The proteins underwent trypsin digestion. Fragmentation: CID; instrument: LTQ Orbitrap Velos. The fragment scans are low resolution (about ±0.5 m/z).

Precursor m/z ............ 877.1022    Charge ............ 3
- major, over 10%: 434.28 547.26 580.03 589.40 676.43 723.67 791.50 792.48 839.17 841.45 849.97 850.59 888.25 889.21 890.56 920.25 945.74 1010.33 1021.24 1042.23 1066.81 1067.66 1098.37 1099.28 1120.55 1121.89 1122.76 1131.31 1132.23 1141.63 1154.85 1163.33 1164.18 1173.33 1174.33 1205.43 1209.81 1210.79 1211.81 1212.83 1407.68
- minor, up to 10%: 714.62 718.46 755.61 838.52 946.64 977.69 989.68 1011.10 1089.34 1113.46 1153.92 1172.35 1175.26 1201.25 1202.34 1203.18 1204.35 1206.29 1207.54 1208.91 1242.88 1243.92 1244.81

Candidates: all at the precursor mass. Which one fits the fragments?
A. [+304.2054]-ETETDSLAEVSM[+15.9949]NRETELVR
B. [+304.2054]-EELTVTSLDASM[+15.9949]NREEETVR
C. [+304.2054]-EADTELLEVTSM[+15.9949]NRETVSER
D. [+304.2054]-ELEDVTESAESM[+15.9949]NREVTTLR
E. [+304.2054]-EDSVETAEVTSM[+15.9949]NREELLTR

D fits best.

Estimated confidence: secure
Peak annotations: 434.28: b1, 547.26: b2 or y14+++, 589.40: y5, 676.43: b3 or y11++, 718.46: y6, 755.61: y13++, 791.50: b4, 792.48: b4 13C, 890.56: b5, 920.25: y16++, 977.69: y17++, 1021.24: b15++, 1042.23: y18++, 1120.55: b7, 1207.54: b8, 1407.68: b10